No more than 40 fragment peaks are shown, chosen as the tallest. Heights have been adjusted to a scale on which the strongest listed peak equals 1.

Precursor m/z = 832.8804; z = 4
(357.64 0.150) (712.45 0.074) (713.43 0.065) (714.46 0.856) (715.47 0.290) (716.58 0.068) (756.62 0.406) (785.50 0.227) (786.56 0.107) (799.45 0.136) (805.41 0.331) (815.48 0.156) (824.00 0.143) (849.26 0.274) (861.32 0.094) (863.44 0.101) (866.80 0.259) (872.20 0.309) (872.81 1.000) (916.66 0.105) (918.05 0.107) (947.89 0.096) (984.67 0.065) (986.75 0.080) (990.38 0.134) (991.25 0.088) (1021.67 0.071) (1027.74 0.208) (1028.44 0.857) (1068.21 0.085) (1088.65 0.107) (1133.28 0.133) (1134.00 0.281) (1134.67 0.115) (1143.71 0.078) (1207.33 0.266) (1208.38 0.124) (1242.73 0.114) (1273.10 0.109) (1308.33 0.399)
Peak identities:
872.81	b23^3+
714.46	y8
1308.33	b23^2+
805.41	b21^3+
715.47	y8 13C
1207.33	b21^2+
785.50	y9
357.64	y8^2+
990.38	b9
1133.28	b20^2+
786.56	y9 13C
916.66	y10
991.25	b9 13C
1068.21	b19^2+
986.75	b18^2+
712.45	b19^3+
Suggested sequence: APDTNK[Label:2H(4)]EDDSK[Label:2H(4)]DNDSESDYMFMAPGAGAIPK[Label:2H(4)], very likely, 90%
Modifications: a SILAC label on K6, a SILAC label on K11 and a SILAC label on K31; Calculated monoisotopic mass: 3327.4937 Da; Mass error: -0.4 ppm; Species: Homo sapiens; Observed mass: 3327.492 Da

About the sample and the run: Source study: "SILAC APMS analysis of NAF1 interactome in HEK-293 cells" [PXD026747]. The material is from Homo sapiens. Sample conditions: strain: Flp-In T-REx 293; material: cells; time: 3 h induction. Proteins were proteolysed with trypsin. Acquisition was done on LTQ Orbitrap Elite. Fragment m/z values are accurate only to about 0.5.